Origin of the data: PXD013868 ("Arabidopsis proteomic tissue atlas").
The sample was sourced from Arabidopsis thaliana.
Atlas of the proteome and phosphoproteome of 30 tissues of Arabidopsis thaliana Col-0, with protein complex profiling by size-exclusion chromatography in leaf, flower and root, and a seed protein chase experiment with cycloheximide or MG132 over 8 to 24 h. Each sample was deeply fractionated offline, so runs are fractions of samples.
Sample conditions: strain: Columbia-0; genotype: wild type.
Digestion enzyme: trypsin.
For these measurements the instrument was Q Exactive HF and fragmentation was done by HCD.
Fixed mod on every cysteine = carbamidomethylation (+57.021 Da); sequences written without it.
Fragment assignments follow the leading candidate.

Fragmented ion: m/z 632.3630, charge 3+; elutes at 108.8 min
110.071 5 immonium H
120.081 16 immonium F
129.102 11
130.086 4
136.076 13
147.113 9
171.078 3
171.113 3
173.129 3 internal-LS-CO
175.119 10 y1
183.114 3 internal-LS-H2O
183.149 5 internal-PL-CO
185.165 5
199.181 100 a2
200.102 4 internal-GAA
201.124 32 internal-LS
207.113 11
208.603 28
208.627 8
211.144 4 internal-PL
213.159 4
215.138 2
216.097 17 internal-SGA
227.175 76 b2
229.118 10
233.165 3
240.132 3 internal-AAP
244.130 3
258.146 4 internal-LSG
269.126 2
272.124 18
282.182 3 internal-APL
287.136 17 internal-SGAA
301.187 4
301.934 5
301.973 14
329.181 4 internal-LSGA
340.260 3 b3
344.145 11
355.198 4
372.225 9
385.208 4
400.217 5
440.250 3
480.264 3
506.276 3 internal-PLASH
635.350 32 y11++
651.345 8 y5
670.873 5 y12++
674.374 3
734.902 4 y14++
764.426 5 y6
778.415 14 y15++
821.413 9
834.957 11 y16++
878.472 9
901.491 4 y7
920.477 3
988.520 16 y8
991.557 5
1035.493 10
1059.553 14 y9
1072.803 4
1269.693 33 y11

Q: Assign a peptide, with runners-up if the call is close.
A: IILSGAAPLASHIESFLR (99%)
Probable second peptide in the scan: DGVLVEGLFWK, 2+, precursor 631.84. Ions: 147.113: y1 | 272.124: b3 | 385.208: b4 | 878.472: y7 | 991.557: y8